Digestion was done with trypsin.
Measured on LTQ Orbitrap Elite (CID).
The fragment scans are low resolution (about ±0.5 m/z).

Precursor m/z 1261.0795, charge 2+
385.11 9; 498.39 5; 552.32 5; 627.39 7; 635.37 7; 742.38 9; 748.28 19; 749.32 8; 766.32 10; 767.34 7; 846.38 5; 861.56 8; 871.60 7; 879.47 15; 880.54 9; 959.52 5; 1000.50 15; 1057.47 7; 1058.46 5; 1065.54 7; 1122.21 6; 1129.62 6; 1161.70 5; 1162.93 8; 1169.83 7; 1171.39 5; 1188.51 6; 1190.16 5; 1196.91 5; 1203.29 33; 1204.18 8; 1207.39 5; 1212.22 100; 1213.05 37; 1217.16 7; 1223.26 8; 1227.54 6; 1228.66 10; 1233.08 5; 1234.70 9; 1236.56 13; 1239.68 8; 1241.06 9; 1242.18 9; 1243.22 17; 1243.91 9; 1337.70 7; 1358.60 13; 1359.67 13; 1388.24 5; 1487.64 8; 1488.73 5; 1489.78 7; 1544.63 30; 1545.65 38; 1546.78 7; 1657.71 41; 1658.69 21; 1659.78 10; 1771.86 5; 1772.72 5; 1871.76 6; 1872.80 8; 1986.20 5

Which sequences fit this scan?
T[Phospho]PEELTILGETQEEEDEILPR
ID confidence: 98%

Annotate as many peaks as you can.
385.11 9 y3; 498.39 5 y4; 552.32 5 b5-H3PO4; 627.39 7 y5; 635.37 7 unknown; 742.38 9 y6; 748.28 19 unknown; 749.32 8 unknown; 766.32 10 b7-H3PO4; 767.34 7 unknown; 846.38 5 b7-H2O; 861.56 8 unknown; 871.60 7 unknown; 879.47 15 b8-H3PO4; 880.54 9 b8-H3PO4 M+1; 959.52 5 b8-H2O; 1000.50 15 y8; 1057.47 7 y18++; 1058.46 5 unknown; 1065.54 7 b10-H3PO4; 1122.21 6 y19++; 1129.62 6 y9; 1161.70 5 y20-H2O++; 1162.93 8 unknown; 1169.83 7 unknown; 1171.39 5 unknown; 1188.51 6 unknown; 1190.16 5 unknown; 1196.91 5 unknown; 1203.29 33 unknown; 1204.18 8 unknown; 1207.39 5 unknown; 1212.22 100 p-H3PO4++; 1213.05 37 unknown; 1217.16 7 unknown; 1223.26 8 unknown; 1227.54 6 unknown; 1228.66 10 unknown; 1233.08 5 unknown; 1234.70 9 unknown; 1236.56 13 a11; 1239.68 8 unknown; 1241.06 9 unknown; 1242.18 9 unknown; 1243.22 17 unknown; 1243.91 9 unknown; 1337.70 7 unknown; 1358.60 13 y11; 1359.67 13 y11 M+1; 1388.24 5 unknown; 1487.64 8 y12; 1488.73 5 y12 M+1; 1489.78 7 unknown; 1544.63 30 y13; 1545.65 38 unknown; 1546.78 7 unknown; 1657.71 41 y14; 1658.69 21 y14 M+1; 1659.78 10 unknown; 1771.86 5 unknown; 1772.72 5 unknown; 1871.76 6 y16; 1872.80 8 y16 M+1; 1986.20 5 unknown

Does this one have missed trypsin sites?
The peptide contains none.

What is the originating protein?
H(+)/Cl(-) exchange transporter 6 (Clcn6, O35454), residues 25 to 45.